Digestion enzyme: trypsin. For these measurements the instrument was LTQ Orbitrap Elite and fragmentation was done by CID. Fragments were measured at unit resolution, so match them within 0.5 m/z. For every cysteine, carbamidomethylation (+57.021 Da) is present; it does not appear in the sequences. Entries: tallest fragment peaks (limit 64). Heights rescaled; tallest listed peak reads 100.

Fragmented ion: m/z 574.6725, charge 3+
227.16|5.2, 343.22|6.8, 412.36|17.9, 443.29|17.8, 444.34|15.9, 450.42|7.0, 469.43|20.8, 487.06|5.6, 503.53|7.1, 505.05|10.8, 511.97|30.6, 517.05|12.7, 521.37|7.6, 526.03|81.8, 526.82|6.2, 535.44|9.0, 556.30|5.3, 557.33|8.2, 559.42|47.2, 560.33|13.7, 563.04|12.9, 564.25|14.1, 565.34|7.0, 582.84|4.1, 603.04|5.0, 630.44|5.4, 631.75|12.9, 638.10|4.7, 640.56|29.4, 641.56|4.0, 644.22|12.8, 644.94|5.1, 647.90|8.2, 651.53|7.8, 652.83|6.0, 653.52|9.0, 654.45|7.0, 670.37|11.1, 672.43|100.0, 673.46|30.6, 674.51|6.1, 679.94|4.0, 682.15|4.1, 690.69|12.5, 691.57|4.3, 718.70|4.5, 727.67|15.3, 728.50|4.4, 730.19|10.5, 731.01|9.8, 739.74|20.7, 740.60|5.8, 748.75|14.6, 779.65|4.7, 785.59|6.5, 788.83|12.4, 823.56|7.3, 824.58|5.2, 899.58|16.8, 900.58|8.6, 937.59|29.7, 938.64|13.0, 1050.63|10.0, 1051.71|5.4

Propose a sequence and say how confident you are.
LLDTPIK(ac)NLLDTPVK
Chance of being right: 99%

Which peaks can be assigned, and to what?
227.16: b2, 343.22: y3, 412.36: b7^2+, 443.29: b4, 444.34: y4, 450.42: y8^2+, 469.43: b8^2+, 517.05: b9-H2O^2+, 526.03: b9^2+, 535.44: y9^2+, 559.42: y5, 560.33: y5 M+1, 640.56: y11^2+, 653.52: b6, 672.43: y6, 673.46: y6 M+1, 690.69: b12^2+, 730.19: b13-H2O^2+, 748.75: y13^2+, 785.59: y7, 788.83: b14^2+, 823.56: b7, 899.58: y8, 900.58: y8 M+1, 937.59: b8, 938.64: b8 M+1, 1050.63: b9, 1051.71: b9 M+1

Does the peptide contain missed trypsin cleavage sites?
None present.

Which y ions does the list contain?
y3, y4, y5, y6, y7, y8, y9, y11 and y13.

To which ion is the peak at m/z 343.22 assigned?
m/z 343.22 corresponds to y3, i.e. the last 3 residues (PVK), charge 1+.

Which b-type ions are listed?
b2, b4, b6, b7, b8, b9, b12 and b14.